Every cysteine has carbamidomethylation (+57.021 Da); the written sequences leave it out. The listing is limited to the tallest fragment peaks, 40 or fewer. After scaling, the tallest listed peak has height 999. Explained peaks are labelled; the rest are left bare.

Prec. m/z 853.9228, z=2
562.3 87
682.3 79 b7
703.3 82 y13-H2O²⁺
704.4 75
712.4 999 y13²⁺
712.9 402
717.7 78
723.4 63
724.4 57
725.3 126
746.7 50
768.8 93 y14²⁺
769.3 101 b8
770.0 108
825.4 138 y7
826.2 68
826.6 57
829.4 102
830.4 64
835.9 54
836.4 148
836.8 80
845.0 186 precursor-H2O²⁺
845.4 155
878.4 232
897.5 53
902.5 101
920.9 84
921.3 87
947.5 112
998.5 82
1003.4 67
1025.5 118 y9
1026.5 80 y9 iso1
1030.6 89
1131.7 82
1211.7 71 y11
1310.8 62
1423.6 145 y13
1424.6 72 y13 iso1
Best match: LGLPDGESLTEEATFK (prob. 90%)
Mass error: -5.9 ppm
Organism: Prymnesium parvum
Residues the ladder does not order: L1-G2, P4-D5, G6-E7, T10-K16

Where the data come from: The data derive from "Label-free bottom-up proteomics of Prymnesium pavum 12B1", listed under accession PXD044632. Species: Prymnesium parvum. Proteolysis: trypsin. Acquired on Orbitrap Fusion with CID. Expect fragment mass errors of up to 0.5 m/z.